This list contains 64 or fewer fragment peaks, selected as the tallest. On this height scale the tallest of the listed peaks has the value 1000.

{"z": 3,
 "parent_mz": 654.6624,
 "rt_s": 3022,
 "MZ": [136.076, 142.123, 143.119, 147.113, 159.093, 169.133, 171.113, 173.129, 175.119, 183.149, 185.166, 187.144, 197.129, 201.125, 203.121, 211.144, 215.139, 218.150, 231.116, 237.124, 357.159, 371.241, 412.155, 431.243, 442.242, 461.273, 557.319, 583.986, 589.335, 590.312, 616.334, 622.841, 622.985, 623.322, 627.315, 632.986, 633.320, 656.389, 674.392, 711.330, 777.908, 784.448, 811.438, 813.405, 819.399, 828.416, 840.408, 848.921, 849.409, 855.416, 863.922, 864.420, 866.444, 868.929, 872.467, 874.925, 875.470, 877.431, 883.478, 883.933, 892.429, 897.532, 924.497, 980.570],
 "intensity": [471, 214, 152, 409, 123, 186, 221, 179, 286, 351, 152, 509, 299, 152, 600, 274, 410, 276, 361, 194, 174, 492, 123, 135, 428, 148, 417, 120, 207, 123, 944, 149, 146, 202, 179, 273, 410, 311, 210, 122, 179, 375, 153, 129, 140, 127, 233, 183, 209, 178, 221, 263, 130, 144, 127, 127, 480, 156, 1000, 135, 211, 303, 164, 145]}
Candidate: MVIAMESGM(ox)IPQNLHFK
How sure: 0.45
Not ruled out: MVIAM(ox)ESGMIPQNLHFK (prob. 0.45)
The site of the modification is ambiguous.
Protein match: Fatty acid synthase (PSYICH_LOCUS15116, A0A9P0DBQ1)
Species: Psylliodes chrysocephalus
Neutral mass: 1960.965 Da
Peaks accounted for under the best match: 147.11 is y1 | 203.12 is a2 | 231.12 is b2 | 431.24 is y3 | 442.24 is y7++ | 883.48 is y7

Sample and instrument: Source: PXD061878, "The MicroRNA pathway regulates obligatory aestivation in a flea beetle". The sample was taken from Psylliodes chrysocephalus. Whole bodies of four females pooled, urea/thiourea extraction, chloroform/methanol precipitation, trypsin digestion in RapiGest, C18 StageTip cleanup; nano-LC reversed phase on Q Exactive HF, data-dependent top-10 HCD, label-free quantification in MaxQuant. Recorded for this sample: material: whole body, adult females (pool of 4). Digestion: trypsin. The fragments were produced by HCD.